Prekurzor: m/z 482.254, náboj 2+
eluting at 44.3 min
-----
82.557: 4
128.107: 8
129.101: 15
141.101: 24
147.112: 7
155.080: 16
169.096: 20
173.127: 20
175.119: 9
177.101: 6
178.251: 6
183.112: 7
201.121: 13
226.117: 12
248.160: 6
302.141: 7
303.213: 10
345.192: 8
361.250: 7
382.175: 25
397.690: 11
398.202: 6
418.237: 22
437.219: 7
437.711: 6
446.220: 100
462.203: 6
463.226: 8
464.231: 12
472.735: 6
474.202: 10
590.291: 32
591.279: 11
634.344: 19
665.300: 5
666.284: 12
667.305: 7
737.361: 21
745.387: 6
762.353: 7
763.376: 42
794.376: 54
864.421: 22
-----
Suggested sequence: VTESGEITK (confidence 99%)
Mods: none | Molecular formula: C40H70N10O17 | Monoisotopic mass: 962.4920 Da | Matched intensity: 25% | Cleavages seen: 6 of 8
Fragment assignments:
-----
82.557: 4 ?
128.107: 8 ?
129.101: 15 y1-H2O
141.101: 24 ?
147.112: 7 y1
155.080: 16 ?
169.096: 20 ?
173.127: 20 a2
175.119: 9 ?
177.101: 6 ?
178.251: 6 ?
183.112: 7 b2-H2O
201.121: 13 b2
226.117: 12 ?
248.160: 6 y2
302.141: 7 ?
303.213: 10 ?
345.192: 8 ?
361.250: 7 y3
382.175: 25 ?
397.690: 11 ?
398.202: 6 ?
418.237: 22 ?
437.219: 7 ?
437.711: 6 ?
446.220: 100 ?
462.203: 6 ?
463.226: 8 ?
464.231: 12 ?
472.735: 6 ?
474.202: 10 ?
590.291: 32 ?
591.279: 11 ?
634.344: 19 y6
665.300: 5 ?
666.284: 12 ?
667.305: 7 ?
737.361: 21 ?
745.387: 6 y7-H2O
762.353: 7 ?
763.376: 42 y7
794.376: 54 ?
864.421: 22 y8
-----

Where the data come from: Recorded for this sample: organism: Saccharomyces cerevisiae. Proteolysis: trypsin. Fragmentation | HCD.